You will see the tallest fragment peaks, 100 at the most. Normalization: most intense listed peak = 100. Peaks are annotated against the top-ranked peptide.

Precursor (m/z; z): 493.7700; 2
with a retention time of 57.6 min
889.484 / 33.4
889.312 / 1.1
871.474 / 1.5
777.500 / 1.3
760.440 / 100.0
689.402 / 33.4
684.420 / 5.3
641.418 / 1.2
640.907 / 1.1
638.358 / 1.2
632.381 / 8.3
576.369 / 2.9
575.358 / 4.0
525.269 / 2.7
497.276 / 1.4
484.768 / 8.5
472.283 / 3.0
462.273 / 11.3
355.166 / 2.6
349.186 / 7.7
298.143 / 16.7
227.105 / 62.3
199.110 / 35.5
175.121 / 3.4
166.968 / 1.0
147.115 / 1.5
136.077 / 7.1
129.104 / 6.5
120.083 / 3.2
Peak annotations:
y1 +R	175.121
y3 +SS	349.186
y4 +L	462.273
y5 +L	575.358
y6 +G	632.381
y7 +G	689.402
y8 +A	760.440
y9 +E	889.484
b2 +PE	227.105
b3 +A	298.143
b4 +G	355.166
b6 +GL	525.269
b7 +L	638.358
y9-H2O	871.474
a2	199.110
a6	497.276
precursor-H2O^2+	484.768
Shortlist:
#1 PEAGGLLSSR, probability 99%
Mods: none | Monoisotopic mass: 985.5193 Da | Share of listed intensity explained: 90% | Bond coverage: 8 of 9 | Organism: Homo sapiens | Order not shown by the fragments: none

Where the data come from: Organism: Homo sapiens. The fragments were produced by HCD.